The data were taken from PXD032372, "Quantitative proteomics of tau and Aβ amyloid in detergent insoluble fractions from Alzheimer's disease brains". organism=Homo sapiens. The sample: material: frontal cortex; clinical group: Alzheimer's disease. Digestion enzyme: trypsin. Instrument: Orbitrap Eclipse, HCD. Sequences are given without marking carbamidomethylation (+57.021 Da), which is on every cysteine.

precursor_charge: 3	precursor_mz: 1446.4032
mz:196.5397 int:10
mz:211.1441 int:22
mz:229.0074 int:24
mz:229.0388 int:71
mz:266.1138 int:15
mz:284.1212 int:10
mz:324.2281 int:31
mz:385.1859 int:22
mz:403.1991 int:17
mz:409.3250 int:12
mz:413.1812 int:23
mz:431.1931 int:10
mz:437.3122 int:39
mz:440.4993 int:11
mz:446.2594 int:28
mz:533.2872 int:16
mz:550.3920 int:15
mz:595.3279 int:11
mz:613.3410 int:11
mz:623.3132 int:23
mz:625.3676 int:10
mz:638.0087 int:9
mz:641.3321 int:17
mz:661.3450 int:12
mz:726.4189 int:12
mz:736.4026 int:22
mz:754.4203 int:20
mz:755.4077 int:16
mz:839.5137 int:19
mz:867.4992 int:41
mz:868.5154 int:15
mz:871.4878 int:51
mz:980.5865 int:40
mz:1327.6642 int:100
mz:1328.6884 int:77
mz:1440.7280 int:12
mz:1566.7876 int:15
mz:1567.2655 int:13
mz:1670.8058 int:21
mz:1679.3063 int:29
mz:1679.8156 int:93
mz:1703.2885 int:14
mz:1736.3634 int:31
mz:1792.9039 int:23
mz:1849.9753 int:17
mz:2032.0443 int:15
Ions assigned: 446.26 y4, 533.29 y5 +S, 661.35 y6 +Q, 871.49 y8 +PL, 1327.66 y12, 1566.79 y28++, 1679.31 y30++ +PQ, 284.12 b3 +EGP, 431.19 b4 +F, 641.33 b6 +PL, 754.42 b7 +I, 867.50 b8 +L, 980.59 b9 +L, 755.41 y14-H2O++, 1670.81 y30-NH3++, 266.11 b3-H2O, 413.18 b4-H2O, 623.31 b6-H2O, 736.40 b7-H2O, 403.20 a4, 726.42 a7, 1440.73 p-NH3+++, 211.14 int(PL), 324.23 int(PLI), 437.31 int(PLIL), 550.39 int(PLILL), 1679.82 y30++ isotope
Possible identities:
1) EGPFPLILLPQFGGYWIEGTNHEITSIPETEPLQSPTTK (confidence 90%)
Modifications: none | Theoretical neutral mass: 4336.1944 Da | Share of listed intensity explained: 64% | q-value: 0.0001 | Protein match: Rap1 GTPase-activating protein 1 (RAP1GAP, P47736) | Stretches of unproven order: E1-P3, P5-L6, P10-Q11, F12-I27, P28-E31, P32-L33, P36-K39